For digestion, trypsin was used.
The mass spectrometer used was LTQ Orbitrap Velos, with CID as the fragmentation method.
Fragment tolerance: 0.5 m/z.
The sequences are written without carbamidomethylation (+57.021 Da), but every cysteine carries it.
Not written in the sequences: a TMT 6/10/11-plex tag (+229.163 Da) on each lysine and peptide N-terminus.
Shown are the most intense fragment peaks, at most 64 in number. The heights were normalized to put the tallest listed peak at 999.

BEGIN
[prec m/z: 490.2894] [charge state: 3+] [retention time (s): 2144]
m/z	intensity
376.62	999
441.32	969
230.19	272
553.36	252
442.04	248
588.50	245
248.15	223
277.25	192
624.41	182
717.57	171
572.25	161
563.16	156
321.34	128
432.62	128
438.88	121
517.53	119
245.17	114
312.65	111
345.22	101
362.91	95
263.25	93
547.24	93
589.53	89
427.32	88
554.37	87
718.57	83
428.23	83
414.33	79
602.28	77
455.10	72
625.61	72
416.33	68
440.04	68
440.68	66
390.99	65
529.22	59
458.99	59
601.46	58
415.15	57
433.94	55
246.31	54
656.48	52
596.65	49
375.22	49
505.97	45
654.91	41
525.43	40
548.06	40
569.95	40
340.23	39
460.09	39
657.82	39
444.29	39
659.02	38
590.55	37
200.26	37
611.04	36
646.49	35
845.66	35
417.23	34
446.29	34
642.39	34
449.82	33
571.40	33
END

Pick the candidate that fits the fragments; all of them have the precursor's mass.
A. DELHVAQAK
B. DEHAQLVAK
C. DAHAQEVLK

Candidate C. Matched b and y ion counts: 7 for A, 6 for B and 15 for C.

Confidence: near certain
Ion assignments: 277.25 b(3) 2+ | 312.65 b(4) 2+ | 345.22 b(1) | 376.62 b(5) 2+ | 416.33 b(2) | 441.32 b(6) 2+ | 458.99 y(6) 2+ | 525.43 a(3) | 547.24 b(8) 2+ | 553.36 b(3) | 554.37 b(3) isotope | 563.16 y(8) 2+ | 588.50 y(3) | 589.53 y(3) isotope | 624.41 b(4) | 717.57 y(4) | 718.57 y(4) isotope | 845.66 y(5)